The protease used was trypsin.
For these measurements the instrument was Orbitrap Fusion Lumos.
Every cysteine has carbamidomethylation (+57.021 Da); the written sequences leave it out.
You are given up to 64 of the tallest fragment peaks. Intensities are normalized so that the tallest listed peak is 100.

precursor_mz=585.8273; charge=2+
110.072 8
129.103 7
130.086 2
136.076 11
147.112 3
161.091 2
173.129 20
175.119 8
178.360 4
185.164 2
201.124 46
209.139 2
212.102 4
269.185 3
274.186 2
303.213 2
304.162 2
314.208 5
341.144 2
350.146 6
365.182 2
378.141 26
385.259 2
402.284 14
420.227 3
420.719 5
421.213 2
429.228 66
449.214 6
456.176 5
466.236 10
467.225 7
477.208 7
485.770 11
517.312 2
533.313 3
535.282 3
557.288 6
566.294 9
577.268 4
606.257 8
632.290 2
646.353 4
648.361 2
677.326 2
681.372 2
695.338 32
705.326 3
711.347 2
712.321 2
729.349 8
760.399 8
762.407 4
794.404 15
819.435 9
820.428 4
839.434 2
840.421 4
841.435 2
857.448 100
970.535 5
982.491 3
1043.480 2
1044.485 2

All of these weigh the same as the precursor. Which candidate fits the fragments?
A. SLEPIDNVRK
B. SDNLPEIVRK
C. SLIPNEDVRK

SLIPNEDVRK, listed as C. Matched ions (b and y): 6 for A, 3 for B and 12 for C.

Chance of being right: 0.99
Peak labels: y1-18 (129.10); y1-17 (130.09); y1 (147.11); a2 (173.13); b2 (201.12); int PN (212.10); y2 (303.21); b3 (314.21); int PNE (341.14); y3-17 (385.26); y3 (402.28); y7-18^2 (420.23); y7-17^2 (420.72); y7^2 (429.23); int PNED (456.18); y8^2 (485.77); y4 (517.31); y5 (646.35); int PNEDVR (711.35); y6 (760.40); y7-18 (839.43); y7-17 (840.42); y7 (857.45); y8 (970.54)